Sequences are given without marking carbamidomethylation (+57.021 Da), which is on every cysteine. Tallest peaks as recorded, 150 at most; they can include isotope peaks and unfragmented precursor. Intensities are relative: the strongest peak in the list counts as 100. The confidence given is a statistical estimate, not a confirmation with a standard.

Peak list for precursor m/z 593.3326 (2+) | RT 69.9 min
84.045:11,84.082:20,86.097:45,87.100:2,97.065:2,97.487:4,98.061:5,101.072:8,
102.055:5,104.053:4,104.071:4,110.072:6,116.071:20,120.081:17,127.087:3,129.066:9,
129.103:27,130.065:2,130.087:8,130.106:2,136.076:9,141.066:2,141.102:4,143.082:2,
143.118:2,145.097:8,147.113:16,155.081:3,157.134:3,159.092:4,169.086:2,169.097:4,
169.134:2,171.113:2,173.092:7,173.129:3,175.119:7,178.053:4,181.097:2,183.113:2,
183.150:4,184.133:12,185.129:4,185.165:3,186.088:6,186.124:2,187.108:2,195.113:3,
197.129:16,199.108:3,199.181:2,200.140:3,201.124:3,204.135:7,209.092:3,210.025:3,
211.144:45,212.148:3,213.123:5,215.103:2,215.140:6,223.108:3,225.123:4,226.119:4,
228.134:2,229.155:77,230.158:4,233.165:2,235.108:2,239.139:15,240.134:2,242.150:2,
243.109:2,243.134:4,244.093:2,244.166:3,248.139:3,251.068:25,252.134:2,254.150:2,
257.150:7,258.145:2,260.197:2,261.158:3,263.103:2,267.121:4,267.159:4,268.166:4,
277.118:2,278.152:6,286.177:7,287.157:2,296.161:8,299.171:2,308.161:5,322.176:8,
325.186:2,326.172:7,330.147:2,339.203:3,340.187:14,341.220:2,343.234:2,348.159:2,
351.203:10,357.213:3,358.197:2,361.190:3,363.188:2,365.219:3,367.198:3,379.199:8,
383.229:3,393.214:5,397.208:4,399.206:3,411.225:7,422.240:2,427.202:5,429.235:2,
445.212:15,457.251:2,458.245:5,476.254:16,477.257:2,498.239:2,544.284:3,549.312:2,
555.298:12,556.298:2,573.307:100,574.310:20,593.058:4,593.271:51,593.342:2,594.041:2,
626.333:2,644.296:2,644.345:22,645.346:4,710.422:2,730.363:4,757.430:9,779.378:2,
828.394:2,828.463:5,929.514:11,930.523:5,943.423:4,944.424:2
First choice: E[Methyl]ITALAPPTMK
Probability: 0.90
Next best: none in contention
Mods: methylation on E1
Precursor mass error: +2.7 ppm
Intensity explained: 57%
Cleavages seen: 9 of 10
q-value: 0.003
Measured neutral mass: 1184.651 Da
Annotation:
147.113,y1
278.152,y2
379.199,y3
476.254,y4
573.307,y5
287.157,y5(2+)
644.345,y6
757.430,y7
828.463,y8
929.514,y9
257.150,b2
358.197,b3
429.235,b4
129.103,y1-H2O
130.087,y1-NH3
361.190,y3-H2O
458.245,y4-H2O
555.298,y5-H2O
626.333,y6-H2O
239.139,b2-H2O
340.187,b3-H2O
411.225,b4-H2O
116.071,a1
229.155,a2
141.102,int. AP-CO
145.097,int. TA-CO
155.081,int. TA-H2O
157.134,int. AL-CO
169.097,int. AP
171.113,int. PT-CO
173.092,int. TA
181.097,int. PT-H2O
185.129,int. AL
195.113,int. PP
197.129,int. IT-H2O
199.108,int. PT
215.140,int. IT
268.166,int. ITA-H2O
286.177,int. ITA
296.161,int. PPT
330.147,int. PTM
357.213,int. TALA
367.198,int. APPT
427.202,int. PPTM
84.082,immonium K-NH3
86.097,immonium L/I
104.053,immonium M
87.100,immonium L/I+i
130.106,y1-H2O+i
230.158,a2+i
477.257,y4+i
556.298,y5-H2O+i
574.310,y5+i
645.346,y6+i
930.523,y9+i

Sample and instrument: The sample: organism: Montipora capitata; material: coral tissue and skeletal matrix. The sample was digested using trypsin. Instrument used: Q Exactive. Fragmentation used: HCD.